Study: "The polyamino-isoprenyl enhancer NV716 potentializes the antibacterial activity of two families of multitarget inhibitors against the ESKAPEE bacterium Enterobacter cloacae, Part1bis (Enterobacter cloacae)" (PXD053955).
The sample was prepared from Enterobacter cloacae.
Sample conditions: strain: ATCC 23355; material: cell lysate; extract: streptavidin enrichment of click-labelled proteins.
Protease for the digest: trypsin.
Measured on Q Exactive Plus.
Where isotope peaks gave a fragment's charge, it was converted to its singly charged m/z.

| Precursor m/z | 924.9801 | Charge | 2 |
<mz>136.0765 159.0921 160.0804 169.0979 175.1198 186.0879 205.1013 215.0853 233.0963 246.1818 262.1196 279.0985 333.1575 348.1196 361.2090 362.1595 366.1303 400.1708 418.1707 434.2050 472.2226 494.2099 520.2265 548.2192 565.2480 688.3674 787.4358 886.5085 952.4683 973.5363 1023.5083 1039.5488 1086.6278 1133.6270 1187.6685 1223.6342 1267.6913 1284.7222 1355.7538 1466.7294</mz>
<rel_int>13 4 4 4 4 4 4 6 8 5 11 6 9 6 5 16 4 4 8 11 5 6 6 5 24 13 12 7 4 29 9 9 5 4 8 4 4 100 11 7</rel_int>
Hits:
- MTFNAPTISVVNNVDVK | 0.99
Elemental formula: C81H133N21O26S; Error: +0.3 ppm; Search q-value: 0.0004; Protein: Malonyl CoA-acyl carrier protein transacylase (fabD, A0A7H8UHZ7); Position in protein: 219-235; Organism: Enterobacter cloacae
Explained peaks:
| m/z | ion |
|---|---|
| 169.10 | AP internal |
| 186.09 | NA internal |
| 205.10 | a2 |
| 215.09 | b2-H2O |
| 233.10 | b2 |
| 246.18 | y2 |
| 262.12 | FN internal |
| 333.16 | FNA internal |
| 361.21 | y3 |
| 362.16 | b3-H2O |
| 434.21 | TFNA internal |
| 494.21 | b4 |
| 548.22 | b5-NH3 |
| 565.25 | b5 |
| 688.37 | y6 |
| 787.44 | y7 |
| 886.51 | y8 |
| 973.54 | y9 |
| 1086.63 | y10 |
| 1187.67 | y11 |
| 1267.69 | y12-NH3 |
| 1284.72 | y12 |
| 1355.75 | y13 |